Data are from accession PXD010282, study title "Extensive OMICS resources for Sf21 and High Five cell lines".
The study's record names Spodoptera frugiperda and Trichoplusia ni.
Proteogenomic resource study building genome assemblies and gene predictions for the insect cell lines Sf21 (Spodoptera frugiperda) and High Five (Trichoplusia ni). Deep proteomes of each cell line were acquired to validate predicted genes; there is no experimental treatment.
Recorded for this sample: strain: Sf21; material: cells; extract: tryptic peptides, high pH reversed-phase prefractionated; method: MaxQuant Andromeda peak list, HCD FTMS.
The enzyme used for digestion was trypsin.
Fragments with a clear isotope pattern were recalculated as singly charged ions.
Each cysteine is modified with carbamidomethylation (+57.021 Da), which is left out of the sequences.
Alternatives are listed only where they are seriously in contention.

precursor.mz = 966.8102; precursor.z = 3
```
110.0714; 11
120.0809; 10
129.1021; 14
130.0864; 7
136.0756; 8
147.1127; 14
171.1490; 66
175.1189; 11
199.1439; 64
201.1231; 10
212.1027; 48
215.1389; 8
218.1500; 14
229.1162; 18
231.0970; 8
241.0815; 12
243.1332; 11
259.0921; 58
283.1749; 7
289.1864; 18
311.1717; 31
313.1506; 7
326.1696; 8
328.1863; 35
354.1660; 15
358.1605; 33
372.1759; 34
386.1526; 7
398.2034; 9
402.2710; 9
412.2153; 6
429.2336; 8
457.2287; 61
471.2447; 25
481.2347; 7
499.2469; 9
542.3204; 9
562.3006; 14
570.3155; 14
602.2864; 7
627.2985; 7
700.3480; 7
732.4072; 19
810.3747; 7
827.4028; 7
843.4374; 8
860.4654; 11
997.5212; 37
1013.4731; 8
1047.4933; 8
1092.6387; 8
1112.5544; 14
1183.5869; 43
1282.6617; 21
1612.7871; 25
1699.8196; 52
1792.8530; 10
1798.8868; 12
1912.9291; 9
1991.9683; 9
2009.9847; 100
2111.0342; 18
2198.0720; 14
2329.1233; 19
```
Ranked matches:
1. VVEEIMSTPNVSGCLVADHQGLCLAAK - 0.99
Modified residues: only the fixed ones; Formula: C122H204N34O41S3; Calculated monoisotopic mass: 2897.4085 Da; Backbone bonds with an ion: 22 of 26; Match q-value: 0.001; Neutral mass: 2897.409 Da; Residues whose order the peaks leave open: G13-L15, G21-L22
Peak identities:
```
110.0714; 11 <immonium H>
120.0809; 10 <unknown>
129.1021; 14 <y(1)-H2O+>
130.0864; 7 <y(1)-NH3+>
136.0756; 8 <unknown>
147.1127; 14 <y(1)+>
171.1490; 66 <a(2)+>
175.1189; 11 <unknown>
199.1439; 64 <b(2)+>
201.1231; 10 <y(2)-NH3+>
212.1027; 48 <PN internal>
215.1389; 8 <EI-CO internal>
218.1500; 14 <y(2)+>
229.1162; 18 <VE internal>
231.0970; 8 <EE-CO internal>
241.0815; 12 <EE-H2O internal>
243.1332; 11 <EI internal>
259.0921; 58 <EE internal>
283.1749; 7 <unknown>
289.1864; 18 <y(3)+>
311.1717; 31 <PNV internal>
313.1506; 7 <TPN internal>
326.1696; 8 <unknown>
328.1863; 35 <b(3)+>
354.1660; 15 <EEI-H2O internal>
358.1605; 33 <VEE internal>
372.1759; 34 <EEI internal>
386.1526; 7 <unknown>
398.2034; 9 <PNVS internal>
402.2710; 9 <y(4)+>
412.2153; 6 <TPNV internal>
429.2336; 8 <a(4)+>
457.2287; 61 <b(4)+>
471.2447; 25 <VEEI internal>
481.2347; 7 <unknown>
499.2469; 9 <unknown>
542.3204; 9 <a(5)+>
562.3006; 14 <y(5)+>
570.3155; 14 <b(5)+>
602.2864; 7 <unknown>
627.2985; 7 <unknown>
700.3480; 7 <unknown>
732.4072; 19 <y(7)+>
810.3747; 7 <unknown>
827.4028; 7 <unknown>
843.4374; 8 <y(8)-NH3+>
860.4654; 11 <y(8)+>
997.5212; 37 <y(9)+>
1013.4731; 8 <unknown>
1047.4933; 8 <unknown>
1092.6387; 8 <unknown>
1112.5544; 14 <y(10)+>
1183.5869; 43 <y(11)+>
1282.6617; 21 <y(12)+>
1612.7871; 25 <y(15)+>
1699.8196; 52 <y(16)+>
1792.8530; 10 <unknown>
1798.8868; 12 <y(17)+>
1912.9291; 9 <y(18)+>
1991.9683; 9 <y(19)-H2O+>
2009.9847; 100 <y(19)+>
2111.0342; 18 <y(20)+>
2198.0720; 14 <y(21)+>
2329.1233; 19 <y(22)+>
```